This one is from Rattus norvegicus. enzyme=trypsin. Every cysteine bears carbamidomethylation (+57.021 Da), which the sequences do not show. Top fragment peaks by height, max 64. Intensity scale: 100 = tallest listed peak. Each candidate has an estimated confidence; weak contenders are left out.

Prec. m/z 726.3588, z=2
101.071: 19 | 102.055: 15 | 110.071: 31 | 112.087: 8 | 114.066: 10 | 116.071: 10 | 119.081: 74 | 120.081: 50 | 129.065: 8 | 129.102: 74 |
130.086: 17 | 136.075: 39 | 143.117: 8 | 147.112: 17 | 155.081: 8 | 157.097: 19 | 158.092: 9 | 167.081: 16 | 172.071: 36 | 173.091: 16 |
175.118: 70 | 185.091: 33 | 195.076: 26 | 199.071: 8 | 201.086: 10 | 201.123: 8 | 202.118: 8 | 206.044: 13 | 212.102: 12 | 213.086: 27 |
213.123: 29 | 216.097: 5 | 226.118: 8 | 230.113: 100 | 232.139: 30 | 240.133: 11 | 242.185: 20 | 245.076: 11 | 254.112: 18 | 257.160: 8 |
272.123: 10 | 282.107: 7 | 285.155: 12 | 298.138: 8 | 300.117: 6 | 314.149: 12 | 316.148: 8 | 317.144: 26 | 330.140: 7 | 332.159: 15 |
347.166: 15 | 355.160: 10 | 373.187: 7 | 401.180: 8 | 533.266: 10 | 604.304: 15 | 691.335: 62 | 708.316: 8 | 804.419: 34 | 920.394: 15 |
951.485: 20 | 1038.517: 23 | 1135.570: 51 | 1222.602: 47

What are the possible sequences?
TQSPSFLSASVGDR
Confidence: near certain, 99%

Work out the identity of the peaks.
101.071 = Q immonium, 112.087 = R-NH3 immonium, 120.081 = F immonium, 129.102 = int VG-CO, 157.097 = int VG, 158.092 = y_1-NH3, 167.081 = int SP-H2O, 175.118 = y_1, 185.091 = int SP, 201.123 = int LS, 202.118 = a_2, 212.102 = b_2-H2O, 213.086 = b_2-NH3, 216.097 = int QS, 230.113 = b_2, 254.112 = int SPS-H2O, 272.123 = int SPS, 300.117 = b_3-NH3, 314.149 = int PSF-H2O, 317.144 = b_3, 330.140 = y_3-NH3, 332.159 = int PSF, 347.166 = y_3, 533.266 = y_5, 604.304 = y_6, 691.335 = y_7, 804.419 = y_8, 951.485 = y_9, 1038.517 = y_10, 1135.570 = y_11, 1222.602 = y_12

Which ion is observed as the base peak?
Ion: b_2. m/z: 230.113. Corresponds to the first 2 residues (TQ), charge 1+.

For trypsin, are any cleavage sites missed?
No missed cleavages.

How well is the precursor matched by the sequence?
The m/z calculates to 726.3599, so the error is -1.5 ppm.